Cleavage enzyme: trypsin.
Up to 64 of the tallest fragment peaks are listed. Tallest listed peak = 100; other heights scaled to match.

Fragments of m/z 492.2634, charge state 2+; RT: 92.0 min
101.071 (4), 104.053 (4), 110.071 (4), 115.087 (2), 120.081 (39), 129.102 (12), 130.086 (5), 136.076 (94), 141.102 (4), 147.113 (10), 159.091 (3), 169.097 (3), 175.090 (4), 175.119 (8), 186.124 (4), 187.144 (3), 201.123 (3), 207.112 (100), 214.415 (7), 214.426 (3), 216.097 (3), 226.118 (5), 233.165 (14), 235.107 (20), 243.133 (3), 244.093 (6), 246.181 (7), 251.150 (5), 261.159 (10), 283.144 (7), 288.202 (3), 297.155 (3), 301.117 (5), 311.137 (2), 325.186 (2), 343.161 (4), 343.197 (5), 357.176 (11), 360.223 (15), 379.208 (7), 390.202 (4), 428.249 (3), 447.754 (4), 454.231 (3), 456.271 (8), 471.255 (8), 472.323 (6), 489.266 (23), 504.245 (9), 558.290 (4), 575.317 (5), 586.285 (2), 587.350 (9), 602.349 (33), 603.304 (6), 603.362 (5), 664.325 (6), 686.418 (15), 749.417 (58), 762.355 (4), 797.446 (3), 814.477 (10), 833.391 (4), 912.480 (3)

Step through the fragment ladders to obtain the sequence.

The precursor at m/z 492.2634, charge 2+, has a neutral mass of 982.512 Da.

y ladder as read from the C-terminus, with water plus a proton (19.018) as the base:
y1 147.113: +128.095 = K
y2 246.181: +99.068 = V
y3 360.223: +114.042 = N
y4 489.266: +129.043 = E
y5 602.349: +113.083 = L/I
y6 749.417: +147.068 = F
y7 912.480: +163.063 = Y
The last y ion falls 71.04 short of MH+, which corresponds to A

The spectrum is assigned to AYFLENVK, calculated mass 982.512 Da. Caveat: nothing in these steps tells L from I.

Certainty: 99%
Assignments: {"a2": 207.112, "Imm-Y": 136.076, "y6": 749.417, "Imm-F": 120.081, "y5": 602.349, "y4": 489.266, "b2": 235.107, "y3": 360.223, "internal FL-CO": 233.165, "y1-H2O": 129.102, "internal LEN": 357.176, "y1": 147.113, "internal FL": 261.159, "internal FLEN": 504.245, "y4-H2O": 471.255, "internal YF-CO": 283.144, "y2": 246.181, "internal EN": 244.093, "y3-NH3": 343.197, "y1-NH3": 130.086, "internal ENV": 343.161, "internal FLE": 390.202, "y7": 912.480, "internal EN-CO": 216.097, "internal LE": 243.133, "internal YF": 311.137}